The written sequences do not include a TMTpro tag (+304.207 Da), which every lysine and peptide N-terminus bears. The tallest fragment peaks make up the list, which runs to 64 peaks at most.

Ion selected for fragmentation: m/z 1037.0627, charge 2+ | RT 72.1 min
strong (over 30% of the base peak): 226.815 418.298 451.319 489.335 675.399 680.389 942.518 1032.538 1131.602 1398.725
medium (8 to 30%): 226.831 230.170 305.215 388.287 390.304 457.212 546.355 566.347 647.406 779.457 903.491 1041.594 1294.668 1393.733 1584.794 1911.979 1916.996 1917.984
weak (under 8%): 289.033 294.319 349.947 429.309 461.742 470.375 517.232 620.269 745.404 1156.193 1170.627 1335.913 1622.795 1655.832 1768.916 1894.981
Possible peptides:
  LAGEPMEVYVNDK - 99%
Modifications: only the fixed ones
Elemental formula: C80[13C]14H151N17[15N]4O28S
Theoretical neutral mass: 2072.1109 Da
From protein: Flagellar motor switch protein FliN (fliN, Q6MI47)
Position in protein: 78-90
Taxon: Bdellovibrio bacteriovorus
Residues whose order the peaks leave open: P5-M6
Fragment ions:
675.399: b(4)
418.298: b(1)
451.319: y(1)
680.389: y(3)
1032.538: b(7)
1398.725: y(9)
942.518: y(5)
489.335: b(2)
1131.602: b(8)
647.406: a(4)
779.457: y(4)
1294.668: b(9)
546.355: b(3)
305.215: whole tag
390.304: a(1)
903.491: b(6)
1393.733: b(10)
1041.594: y(6)
1584.794: y(11)
566.347: y(2)
457.212: internal PMEV
1170.627: y(7)
1655.832: y(12)
1622.795: b(12)
620.269: internal PMEVY

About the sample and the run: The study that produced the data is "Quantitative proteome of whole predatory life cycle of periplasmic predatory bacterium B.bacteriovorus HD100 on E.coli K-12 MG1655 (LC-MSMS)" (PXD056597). This sample is of Bdellovibrio bacteriovorus HD100 origin. Digestion: trypsin. Instrument used: Orbitrap Fusion Lumos.